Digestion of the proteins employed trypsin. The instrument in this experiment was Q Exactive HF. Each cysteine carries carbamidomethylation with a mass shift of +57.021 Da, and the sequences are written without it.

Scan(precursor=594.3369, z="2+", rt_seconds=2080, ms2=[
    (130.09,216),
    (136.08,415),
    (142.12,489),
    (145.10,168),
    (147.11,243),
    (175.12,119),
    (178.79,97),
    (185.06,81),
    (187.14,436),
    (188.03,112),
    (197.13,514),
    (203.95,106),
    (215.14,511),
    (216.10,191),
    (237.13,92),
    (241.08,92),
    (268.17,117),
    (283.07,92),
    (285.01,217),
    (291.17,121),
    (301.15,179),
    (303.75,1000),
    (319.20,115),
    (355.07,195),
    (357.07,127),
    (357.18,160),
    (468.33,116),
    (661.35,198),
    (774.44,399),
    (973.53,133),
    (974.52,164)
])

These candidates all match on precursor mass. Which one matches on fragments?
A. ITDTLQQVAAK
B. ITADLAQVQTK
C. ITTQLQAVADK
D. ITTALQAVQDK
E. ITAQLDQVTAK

Option E.

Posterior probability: 99%
Peak identities: 130.09 y1-NH3, 147.11 y1, 187.14 a2, 197.13 b2-H2O, 215.14 b2, 268.17 b3-H2O, 301.15 internal TAQ, 319.20 y3, 357.18 internal QLD, 661.35 y6, 774.44 y7, 973.53 y9